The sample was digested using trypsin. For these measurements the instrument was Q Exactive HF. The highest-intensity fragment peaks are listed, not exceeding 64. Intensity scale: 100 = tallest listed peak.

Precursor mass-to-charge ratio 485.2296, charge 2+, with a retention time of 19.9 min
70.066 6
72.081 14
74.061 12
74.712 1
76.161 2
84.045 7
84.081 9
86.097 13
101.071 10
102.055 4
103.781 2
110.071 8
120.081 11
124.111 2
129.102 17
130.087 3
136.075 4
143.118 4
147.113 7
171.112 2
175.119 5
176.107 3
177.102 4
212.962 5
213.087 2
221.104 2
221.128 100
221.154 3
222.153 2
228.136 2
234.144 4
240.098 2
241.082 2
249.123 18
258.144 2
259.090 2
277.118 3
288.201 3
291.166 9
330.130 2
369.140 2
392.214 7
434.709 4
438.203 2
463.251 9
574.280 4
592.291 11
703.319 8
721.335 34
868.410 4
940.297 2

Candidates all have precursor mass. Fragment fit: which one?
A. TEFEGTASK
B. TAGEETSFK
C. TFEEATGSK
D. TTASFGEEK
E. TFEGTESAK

TFEEATGSK, option C. b and y ion matches: 6 for A, 3 for B, 10 for C, 3 for D and 6 for E.

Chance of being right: 0.99
Peak assignments: a1 (74.061), immonium E-H2O (84.045), immonium K-NH3 (84.081), immonium E (102.055), immonium F (120.081), y1-H2O (129.102), y1-NH3 (130.087), y1 (147.113), a2 (221.128), y2 (234.144), int EE-H2O (241.082), b2 (249.123), int EE (259.090), int FE (277.118), y3 (291.166), int EEA (330.130), y4 (392.214), y8²⁺ (434.709), y5 (463.251), y6-H2O (574.280), y6 (592.291), y7-H2O (703.319), y7 (721.335), y8 (868.410)